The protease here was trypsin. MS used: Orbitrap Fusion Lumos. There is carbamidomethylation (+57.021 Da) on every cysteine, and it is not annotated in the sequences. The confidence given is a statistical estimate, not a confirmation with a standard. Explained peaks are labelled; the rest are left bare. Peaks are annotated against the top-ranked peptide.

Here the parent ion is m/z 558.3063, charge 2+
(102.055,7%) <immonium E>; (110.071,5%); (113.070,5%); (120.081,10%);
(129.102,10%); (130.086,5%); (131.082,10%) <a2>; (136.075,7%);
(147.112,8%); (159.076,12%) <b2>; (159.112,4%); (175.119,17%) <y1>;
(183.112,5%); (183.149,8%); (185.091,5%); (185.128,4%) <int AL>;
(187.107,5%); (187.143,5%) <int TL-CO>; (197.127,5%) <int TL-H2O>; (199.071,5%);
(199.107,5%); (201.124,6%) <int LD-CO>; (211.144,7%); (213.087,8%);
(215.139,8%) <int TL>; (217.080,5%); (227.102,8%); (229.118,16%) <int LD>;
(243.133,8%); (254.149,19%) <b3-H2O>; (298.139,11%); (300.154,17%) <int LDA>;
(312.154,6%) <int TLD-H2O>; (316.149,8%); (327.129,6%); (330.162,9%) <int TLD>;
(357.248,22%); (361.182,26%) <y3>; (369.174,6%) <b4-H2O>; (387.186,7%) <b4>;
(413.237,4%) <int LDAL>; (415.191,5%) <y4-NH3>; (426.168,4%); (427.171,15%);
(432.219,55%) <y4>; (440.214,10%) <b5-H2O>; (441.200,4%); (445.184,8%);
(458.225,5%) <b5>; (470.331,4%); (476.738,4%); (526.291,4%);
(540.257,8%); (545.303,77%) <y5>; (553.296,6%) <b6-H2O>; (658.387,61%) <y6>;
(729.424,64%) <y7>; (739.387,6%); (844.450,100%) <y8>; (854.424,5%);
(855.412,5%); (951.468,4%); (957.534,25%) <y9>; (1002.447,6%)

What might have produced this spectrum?
GTLDALLAGER
Match confidence: high